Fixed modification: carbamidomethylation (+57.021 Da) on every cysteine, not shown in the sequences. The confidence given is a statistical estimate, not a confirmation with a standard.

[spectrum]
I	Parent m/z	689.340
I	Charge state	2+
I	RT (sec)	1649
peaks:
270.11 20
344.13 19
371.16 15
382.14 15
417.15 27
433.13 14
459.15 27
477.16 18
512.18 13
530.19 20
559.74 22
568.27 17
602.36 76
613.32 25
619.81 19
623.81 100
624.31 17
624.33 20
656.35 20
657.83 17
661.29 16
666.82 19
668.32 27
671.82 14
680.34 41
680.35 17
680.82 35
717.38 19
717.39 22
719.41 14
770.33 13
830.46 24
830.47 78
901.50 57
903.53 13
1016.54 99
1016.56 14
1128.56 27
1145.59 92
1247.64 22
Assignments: 602.36 y5 | 717.39 y6 +D | 830.47 y7 +I | 901.50 y8 +A | 1016.54 y9 +D | 1145.59 y10 +E | 623.81 y11²⁺ +T | 477.16 b4 | 661.29 b6 +AI | 559.74 b10²⁺ | 1128.56 y10-NH3 | 344.13 b3-H2O | 459.15 b4-H2O | 530.19 b5-H2O | 680.34 precursor-H2O²⁺ | 680.82 precursor-NH3²⁺
Potential peptides:
  MTEDAIDGERLK | very high, 99%
Modifications: none
Elemental formula: C56H96N16O22S
Theoretical neutral mass: 1376.6606 Da
Matched intensity: 63%
Bond coverage: 8 of 11
Protein match: Complement C3 (C3, Q2UVX4)
Measured neutral mass: 1376.665 Da
Residues whose order the peaks leave open: G8-R10, L11-K12

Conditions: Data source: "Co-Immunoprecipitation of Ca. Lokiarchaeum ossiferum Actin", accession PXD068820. The sample derives from Candidatus Lokiarchaeum ossiferum. Experimental condition: material: formaldehyde-crosslinked cell lysate; treatment: anti-Lokiactin antibody pull-down; extract: immunoprecipitation, on-bead digest. Digestion of the proteins employed trypsin. Spectra were acquired on timsTOF HT.